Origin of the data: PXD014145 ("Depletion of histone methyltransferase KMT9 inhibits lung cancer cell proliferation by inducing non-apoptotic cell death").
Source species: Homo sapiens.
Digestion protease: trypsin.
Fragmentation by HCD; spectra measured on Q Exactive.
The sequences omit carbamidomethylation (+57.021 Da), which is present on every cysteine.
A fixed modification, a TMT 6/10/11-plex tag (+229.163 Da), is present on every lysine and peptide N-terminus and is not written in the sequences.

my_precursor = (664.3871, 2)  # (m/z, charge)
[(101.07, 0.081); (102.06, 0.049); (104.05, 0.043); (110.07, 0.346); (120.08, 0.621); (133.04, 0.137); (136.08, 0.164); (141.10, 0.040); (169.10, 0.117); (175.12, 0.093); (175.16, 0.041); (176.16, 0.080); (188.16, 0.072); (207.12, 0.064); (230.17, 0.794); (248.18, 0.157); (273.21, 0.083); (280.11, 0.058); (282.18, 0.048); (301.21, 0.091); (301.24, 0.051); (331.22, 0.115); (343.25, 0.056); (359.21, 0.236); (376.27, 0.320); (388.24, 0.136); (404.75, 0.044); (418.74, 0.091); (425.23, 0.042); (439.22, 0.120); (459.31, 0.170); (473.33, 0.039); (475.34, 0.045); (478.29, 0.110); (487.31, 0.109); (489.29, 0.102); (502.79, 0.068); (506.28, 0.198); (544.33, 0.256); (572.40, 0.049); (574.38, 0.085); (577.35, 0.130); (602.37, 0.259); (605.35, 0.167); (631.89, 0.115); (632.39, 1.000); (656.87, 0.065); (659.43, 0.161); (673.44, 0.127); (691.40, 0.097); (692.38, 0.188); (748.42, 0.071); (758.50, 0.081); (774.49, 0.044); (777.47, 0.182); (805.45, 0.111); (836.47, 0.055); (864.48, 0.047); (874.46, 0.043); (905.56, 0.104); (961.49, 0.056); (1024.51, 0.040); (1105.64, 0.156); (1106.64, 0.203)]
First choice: EFVSIM[Oxidation]K
Certainty: 99%
Next best: none close
PTMs: oxidation on M6; Molecular formula: C55[13C]8H104N10[15N]2O16S; Bonds covered: 5 of 6; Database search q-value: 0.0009; Source protein: Calcium uptake protein 1, mitochondrial (MICU1, Q9BPX6); Location: 432-438; Neutral mass: 1326.760 Da
Assigned peaks: 102.06 -> Imm-E, 104.05 -> Imm-M, 120.08 -> Imm-F, 230.17 -> intact tag, 331.22 -> a1, 359.21 -> b1, 376.27 -> y1, 459.31 -> y2-CH4SO, 478.29 -> a2, 506.28 -> b2, 572.40 -> y3-CH4SO, 577.35 -> a3, 605.35 -> b3, 632.39 -> p-CH4SO 2+, 659.43 -> y4-CH4SO, 692.38 -> b4, 758.50 -> y5-CH4SO, 905.56 -> y6-CH4SO